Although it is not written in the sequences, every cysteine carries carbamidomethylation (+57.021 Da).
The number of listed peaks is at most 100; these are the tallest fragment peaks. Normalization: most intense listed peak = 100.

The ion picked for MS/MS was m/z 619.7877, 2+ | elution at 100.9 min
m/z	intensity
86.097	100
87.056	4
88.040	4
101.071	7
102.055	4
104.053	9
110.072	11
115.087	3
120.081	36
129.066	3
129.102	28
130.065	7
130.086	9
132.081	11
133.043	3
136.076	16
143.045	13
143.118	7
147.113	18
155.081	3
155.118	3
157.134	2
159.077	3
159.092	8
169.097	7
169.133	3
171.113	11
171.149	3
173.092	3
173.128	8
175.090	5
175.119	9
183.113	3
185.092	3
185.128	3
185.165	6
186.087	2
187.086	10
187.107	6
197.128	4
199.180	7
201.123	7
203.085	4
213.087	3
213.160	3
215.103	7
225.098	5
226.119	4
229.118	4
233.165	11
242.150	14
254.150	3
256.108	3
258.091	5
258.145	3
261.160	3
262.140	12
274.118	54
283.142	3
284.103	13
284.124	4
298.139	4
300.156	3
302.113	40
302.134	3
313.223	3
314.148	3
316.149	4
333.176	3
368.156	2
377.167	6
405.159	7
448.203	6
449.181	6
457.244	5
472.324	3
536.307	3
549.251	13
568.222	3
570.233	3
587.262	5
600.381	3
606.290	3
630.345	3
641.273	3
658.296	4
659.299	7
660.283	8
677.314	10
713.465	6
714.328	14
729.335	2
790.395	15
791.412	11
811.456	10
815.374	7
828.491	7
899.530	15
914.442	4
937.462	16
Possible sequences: {"DWFLQTAN(deam)DK": "firm, 99%"}
Molecular formula: C56H79N13O19; Monoisotopic mass: 1237.5615 Da; Backbone bonds with an ion: 8 of 9; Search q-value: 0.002; From protein: Glucose-6-phosphate isomerase (gpia, A0A8C4GXS2); Position in protein: 226-235; Neutral mass: 1237.561 Da; Stretches of unproven order: D1-W2
Fragment assignments: 147.113 = y1, 262.140 = y2, 377.167 = y3, 448.203 = y4, 549.251 = y5, 677.314 = y6, 790.395 = y7, 937.462 = y8, 302.113 = b2, 449.181 = b3, 129.102 = y1-H2O, 130.086 = y1-NH3, 659.299 = y6-H2O, 660.283 = y6-NH3, 284.103 = b2-H2O, 88.040 = a1, 274.118 = a2, 155.081 = int(TA-H2O), 173.092 = int(TA), 233.165 = int(FL-CO), 242.150 = int(LQ), 261.160 = int(FL), 86.097 = Imm-L/I, 101.071 = Imm-Q, 120.081 = Imm-F, 159.092 = Imm-W

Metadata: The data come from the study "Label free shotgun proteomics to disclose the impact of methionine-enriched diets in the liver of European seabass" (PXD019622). The sample was obtained from Dicentrarchus labrax. Sample details: material: liver; time: 85 days of feeding. Digested with trypsin. Instrument used: Q Exactive.